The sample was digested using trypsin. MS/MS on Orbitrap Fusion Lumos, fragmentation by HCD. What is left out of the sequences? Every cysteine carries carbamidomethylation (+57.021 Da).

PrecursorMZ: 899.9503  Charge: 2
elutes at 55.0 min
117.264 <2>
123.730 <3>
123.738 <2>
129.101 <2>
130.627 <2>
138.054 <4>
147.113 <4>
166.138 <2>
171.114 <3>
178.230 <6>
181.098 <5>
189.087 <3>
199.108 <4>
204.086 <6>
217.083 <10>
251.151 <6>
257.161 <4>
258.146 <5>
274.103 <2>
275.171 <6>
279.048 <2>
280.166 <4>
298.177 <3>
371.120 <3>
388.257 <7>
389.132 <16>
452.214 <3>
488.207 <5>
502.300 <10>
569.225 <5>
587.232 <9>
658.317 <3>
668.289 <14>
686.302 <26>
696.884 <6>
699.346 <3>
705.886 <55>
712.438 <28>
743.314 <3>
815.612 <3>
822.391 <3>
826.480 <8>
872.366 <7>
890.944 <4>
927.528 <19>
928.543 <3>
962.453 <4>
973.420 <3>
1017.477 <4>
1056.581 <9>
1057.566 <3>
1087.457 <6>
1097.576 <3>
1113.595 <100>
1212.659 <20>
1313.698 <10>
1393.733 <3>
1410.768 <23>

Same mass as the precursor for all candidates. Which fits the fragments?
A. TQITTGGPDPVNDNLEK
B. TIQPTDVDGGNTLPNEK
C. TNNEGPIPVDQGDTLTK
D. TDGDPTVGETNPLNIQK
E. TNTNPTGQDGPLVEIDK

TDGDPTVGETNPLNIQK, choice D. b and y ion matches: 1 for A, 1 for B, 1 for C, 22 for D and 3 for E.

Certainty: confident, 99%
Peak assignments:
ion	m/z
y1-H2O	129.101
y1	147.113
int(PT-CO)	171.114
int(PT-H2O)	181.098
a2	189.087
int(PT)	199.108
b2	217.083
y2-H2O	257.161
y2-NH3	258.146
b3	274.103
y2	275.171
int(PTV-H2O)	280.166
int(PTV)	298.177
b4-H2O	371.120
y3	388.257
b4	389.132
y4	502.300
b6-H2O	569.225
b6	587.232
b7-H2O	668.289
b7	686.302
y13-H2O^2	696.884
y13^2	705.886
y6	712.438
b8	743.314
y7	826.480
b9	872.366
precursor-H2O^2	890.944
y8	927.528
b10	973.420
y9	1056.581
b11	1087.457
y10	1113.595
y11	1212.659
y12	1313.698
y13-NH3	1393.733
y13	1410.768